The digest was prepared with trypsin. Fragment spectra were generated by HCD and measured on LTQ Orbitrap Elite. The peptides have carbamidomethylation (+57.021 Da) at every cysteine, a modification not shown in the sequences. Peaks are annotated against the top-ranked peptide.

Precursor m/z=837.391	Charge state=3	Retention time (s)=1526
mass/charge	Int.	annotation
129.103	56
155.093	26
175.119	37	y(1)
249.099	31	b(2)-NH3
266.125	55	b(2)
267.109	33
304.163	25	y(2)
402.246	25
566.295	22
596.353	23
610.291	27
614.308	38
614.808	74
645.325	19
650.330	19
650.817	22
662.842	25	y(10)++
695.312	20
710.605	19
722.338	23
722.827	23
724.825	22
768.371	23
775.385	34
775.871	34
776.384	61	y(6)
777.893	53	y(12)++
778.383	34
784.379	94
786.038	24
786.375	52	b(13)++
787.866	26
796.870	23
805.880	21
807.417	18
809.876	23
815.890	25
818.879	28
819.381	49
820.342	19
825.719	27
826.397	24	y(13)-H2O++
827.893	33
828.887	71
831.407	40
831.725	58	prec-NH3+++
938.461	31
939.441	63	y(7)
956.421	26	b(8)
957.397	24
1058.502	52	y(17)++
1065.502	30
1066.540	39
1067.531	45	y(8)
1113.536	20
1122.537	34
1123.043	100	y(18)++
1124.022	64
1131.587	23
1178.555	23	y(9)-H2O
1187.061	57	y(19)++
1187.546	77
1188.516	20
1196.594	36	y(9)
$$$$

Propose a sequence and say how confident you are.
HQEGEIFDTEKEKYEITEQ[+0.9840]R, confident

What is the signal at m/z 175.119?
At m/z 175.119: y(1), corresponding to the last residue (R), charge 1+.